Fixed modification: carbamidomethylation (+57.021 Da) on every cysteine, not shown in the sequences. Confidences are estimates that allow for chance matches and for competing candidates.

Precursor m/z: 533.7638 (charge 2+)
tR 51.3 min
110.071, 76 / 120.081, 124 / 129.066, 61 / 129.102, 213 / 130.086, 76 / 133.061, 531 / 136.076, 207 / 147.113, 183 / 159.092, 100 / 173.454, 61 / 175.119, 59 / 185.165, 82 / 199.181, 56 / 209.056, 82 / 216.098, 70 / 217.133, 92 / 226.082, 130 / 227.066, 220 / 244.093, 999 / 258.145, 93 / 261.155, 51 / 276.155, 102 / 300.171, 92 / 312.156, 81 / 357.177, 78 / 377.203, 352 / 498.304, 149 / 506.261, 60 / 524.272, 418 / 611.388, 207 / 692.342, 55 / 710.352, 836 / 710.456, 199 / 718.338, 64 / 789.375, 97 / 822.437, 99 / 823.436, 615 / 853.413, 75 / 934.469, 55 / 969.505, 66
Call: DQIWFTEK
Confidence: 99%
Lower-ranked matches: -
Mods: none; Molecular formula: C50H71N11O15; Calculated mass: 1065.5131 Da; Matched intensity: 67%; Cleavages seen: 6 of 7; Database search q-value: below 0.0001; Protein: ATPase AAA-type core domain-containing protein (SMUL_0965, A0AA86AMC2); Species: Sulfurospirillum multivorans; Observed mass: 1065.513 Da; Order not shown by the fragments: D1-Q2
What each peak is: b(2) = 244.09, y(5) = 710.35, y(6) = 823.44, y(4) = 524.27, y(3) = 377.20, b(2)-NH3 = 227.07, y(1)-H2O = 129.10, y(1) = 147.11, b(2)-H2O = 226.08, immonium F = 120.08, y(2) = 276.16, immonium W = 159.09, y(2)-H2O = 258.15, internal IW = 300.17, b(3) = 357.18, y(1)-NH3 = 130.09, a(2) = 216.10, y(4)-H2O = 506.26, y(5)-H2O = 692.34, y(7)-NH3 = 934.47

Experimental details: The study covers Sulfurospirillum multivorans and Sulfurospirillum cavolei NBRC 109482. Cells lysed by bead mill; crude extract run briefly into SDS gel, band excised, reduced, alkylated, trypsin digested, ZipTip desalted; nano-LC C18 90 min gradient, Orbitrap Fusion DDA with HCD. The sample: material: cells; extract: crude extract, short SDS gel cleanup. Protease used: trypsin. The instrument in this experiment was Orbitrap Fusion; ions were fragmented by HCD.